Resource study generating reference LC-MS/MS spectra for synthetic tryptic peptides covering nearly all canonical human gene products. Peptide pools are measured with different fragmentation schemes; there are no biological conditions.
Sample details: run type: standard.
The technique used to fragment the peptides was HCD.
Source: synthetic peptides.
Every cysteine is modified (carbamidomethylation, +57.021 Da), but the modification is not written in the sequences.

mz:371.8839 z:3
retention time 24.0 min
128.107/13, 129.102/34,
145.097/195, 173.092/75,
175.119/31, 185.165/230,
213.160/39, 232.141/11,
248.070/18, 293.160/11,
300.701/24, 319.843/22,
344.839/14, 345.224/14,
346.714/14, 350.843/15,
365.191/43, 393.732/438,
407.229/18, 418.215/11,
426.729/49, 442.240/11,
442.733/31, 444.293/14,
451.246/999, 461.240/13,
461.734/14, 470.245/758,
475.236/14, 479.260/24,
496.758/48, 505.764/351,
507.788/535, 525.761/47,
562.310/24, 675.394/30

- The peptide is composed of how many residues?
  It has 10 residues.

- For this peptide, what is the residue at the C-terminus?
  Arginine [R].

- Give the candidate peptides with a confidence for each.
  #1 VIDGERVIGR | 0.99

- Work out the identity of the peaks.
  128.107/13 ?, 129.102/34 ?,
145.097/195 ?, 173.092/75 ?,
175.119/31 y1, 185.165/230 a2,
213.160/39 b2, 232.141/11 y2,
248.070/18 ?, 293.160/11 ?,
300.701/24 y5 2+, 319.843/22 ?,
344.839/14 ?, 345.224/14 y3,
346.714/14 ?, 350.843/15 ?,
365.191/43 ?, 393.732/438 y7 2+,
407.229/18 ?, 418.215/11 ?,
426.729/49 ?, 442.240/11 y8-H2O 2+,
442.733/31 y8-NH3 2+, 444.293/14 y4,
451.246/999 y8 2+, 461.240/13 ?,
461.734/14 ?, 470.245/758 ?,
475.236/14 ?, 479.260/24 ?,
496.758/48 ?, 505.764/351 ?,
507.788/535 y9 2+, 525.761/47 ?,
562.310/24 ?, 675.394/30 ?

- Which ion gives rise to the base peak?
  m/z: 451.246 | Ion: y8 2+ | Description: the last 8 residues (DGERVIGR), charge 2+

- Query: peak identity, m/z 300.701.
  You are looking at y5 2+ at m/z 300.701, which corresponds to the last 5 residues (RVIGR), charge 2+.

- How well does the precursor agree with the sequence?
  Calc. m/z 371.8840, error -0.3 ppm.

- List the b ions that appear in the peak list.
  b2.